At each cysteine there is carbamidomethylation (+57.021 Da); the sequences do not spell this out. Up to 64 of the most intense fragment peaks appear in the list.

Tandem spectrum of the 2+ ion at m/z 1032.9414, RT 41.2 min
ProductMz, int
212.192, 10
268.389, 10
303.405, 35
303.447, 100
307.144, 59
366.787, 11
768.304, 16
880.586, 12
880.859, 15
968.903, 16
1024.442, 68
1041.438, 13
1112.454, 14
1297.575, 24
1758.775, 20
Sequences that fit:
1) NSRCTCYVAGKSCVDCK (90%)
Molecular formula: C80H133N27O29S4
Theoretical neutral mass: 2063.8645 Da
Bonds covered: 4 of 16
Neutral mass: 2063.868 Da
Stretches of unproven order: N1-V8, G10-K11, S12-D15, C16-K17
Assignments: y2 307.144, y6 768.304, y9 1024.442, b8 1041.438, b9 1112.454, b11 1297.575

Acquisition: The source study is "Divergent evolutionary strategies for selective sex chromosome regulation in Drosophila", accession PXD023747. The sample originates from Drosophila virilis. The sample: treatment: FLAG pull-down of MSL2vir-FLAG; extract: anti-FLAG affinity purification, on-bead tryptic digest. For digestion, trypsin was used. The instrument in this experiment was Q Exactive HF; ions were fragmented by HCD.